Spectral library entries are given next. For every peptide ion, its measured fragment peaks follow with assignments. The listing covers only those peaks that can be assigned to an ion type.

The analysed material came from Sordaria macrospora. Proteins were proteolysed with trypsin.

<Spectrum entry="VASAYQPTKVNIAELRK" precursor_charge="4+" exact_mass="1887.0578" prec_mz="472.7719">
<moz>1268.767 136.076 1379.807 616.377 843.503 143.118 942.575 171.113 292.129 1070.661 545.342 416.299 1251.741 207.113 159.076 181.097 729.461 1171.705 689.906 327.203 426.272 235.108 322.140 653.395 230.150 540.314 240.135 826.478 199.107 141.066 625.876</moz>
<h>1000 762 410 340 327 279 267 251 205 197 190 180 178 154 141 138 130 105 98 97 64 59 58 57 54 49 42 31 29 27 21</h>
<assignment>"y11" "Y immonium" "y12-NH3" "y5" "y7" "a2" "y8" "b2" "internal-YQ" "y9" "y4" "y3" "y11-NH3" "internal-AY-CO" "internal-AS" "internal-PT-H2O" "y6" "y10" "y12-H2O++" "internal-PTK" "internal-PTKV" "internal-AY" "internal-SAY" "internal-PTKVNI" "a3" "internal-PTKVN" "b3-H2O" "y7-NH3" "internal-PT" "internal-AS-H2O" "y11-H2O++"</assignment>
</Spectrum>
Confidence: almost certain

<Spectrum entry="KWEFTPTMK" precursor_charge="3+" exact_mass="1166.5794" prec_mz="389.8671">
<moz>476.253 84.081 120.081 591.291 444.224 278.152 129.102 147.113 379.201 458.241 199.108 181.097 130.086 563.294 104.053 312.136 316.128 426.212 249.122 171.113 330.146 361.190 298.154 260.142 573.278 315.185 427.197</moz>
<h>1000 591 586 368 307 281 272 250 201 169 133 125 112 94 89 82 81 73 63 63 48 48 45 41 36 24 23</h>
<assignment>"y4" "K-NH3 immonium" "F immonium" "b4" "b3" "y2" "y1-H2O" "y1" "y3" "y4-H2O" "internal-TP" "y3-H2O++" "y1-NH3" "a4" "M immonium" "internal-PTM-H2O" "internal-WE" "b3-H2O" "internal-FT" "internal-TP-CO" "internal-PTM" "y3-H2O" "b2-NH3" "y2-H2O" "b4-H2O" "b2" "b3-NH3"</assignment>
</Spectrum>
Confidence: almost certain

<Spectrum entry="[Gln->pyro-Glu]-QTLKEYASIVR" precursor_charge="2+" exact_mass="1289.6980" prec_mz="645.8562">
<moz>837.447 708.404 545.341 583.310 175.119 636.852 483.274 965.540 474.304 565.297 242.186 819.437 136.076 746.365 474.764 539.818 207.113 274.187 454.264 718.376 904.445 257.161 387.269 690.388 999.520 235.107 201.124 555.314 101.071</moz>
<h>1000 830 271 242 203 186 183 156 152 127 110 93 58 51 41 38 33 32 28 26 25 22 16 16 16 15 14 14 13</h>
<assignment>"y7" "y6" "y5" "b5" "y1" "parent-H2O++" "y8++" "y8" "y4" "b5-H2O" "internal-LK" "y7-H2O" "Y immonium" "b6" "y8-NH3++" "y9++" "internal-YA-CO" "y2" "b4" "a6" "b8" "y2-NH3" "y3" "y6-H2O" "b9-H2O" "internal-YA" "internal-SI" "a5" "Q immonium"</assignment>
</Spectrum>
Confidence: almost certain